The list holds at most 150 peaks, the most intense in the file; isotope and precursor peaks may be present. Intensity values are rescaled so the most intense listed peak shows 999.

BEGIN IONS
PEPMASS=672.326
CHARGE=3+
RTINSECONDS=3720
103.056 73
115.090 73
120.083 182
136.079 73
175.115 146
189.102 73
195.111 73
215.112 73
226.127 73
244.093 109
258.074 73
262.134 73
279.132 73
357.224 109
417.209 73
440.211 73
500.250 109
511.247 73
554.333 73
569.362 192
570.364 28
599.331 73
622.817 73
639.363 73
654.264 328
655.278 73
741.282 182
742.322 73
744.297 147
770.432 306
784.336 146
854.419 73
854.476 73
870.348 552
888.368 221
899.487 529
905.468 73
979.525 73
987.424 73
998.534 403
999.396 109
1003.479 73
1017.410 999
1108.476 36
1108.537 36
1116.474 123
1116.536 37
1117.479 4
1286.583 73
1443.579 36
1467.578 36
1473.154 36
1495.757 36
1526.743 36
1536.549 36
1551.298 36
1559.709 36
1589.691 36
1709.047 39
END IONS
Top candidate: KLDVISNEVFSSC[Glutathione]LR, very low
Measured neutral mass: 2013.956 Da
Assigned peaks: y(6) 1017.410 | y(5) 870.348 | b(8) 899.487 | b(9) 998.534 | b(7) 770.432 | b(5) 569.362 | immonium F 120.083 | y(1) 175.115 | y(7) 1116.474 | internal-NE 244.093 | y(6)-H2O 999.396 | b(6)-NH3 639.363 | y(11) 1559.709 | b(5) iso1 570.364 | y(7) iso1 1117.479

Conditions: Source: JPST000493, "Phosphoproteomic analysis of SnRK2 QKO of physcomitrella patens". Conditions of this sample: organism: Physcomitrella patens. enzyme=trypsin. Spectrometer: TripleTOF 5600.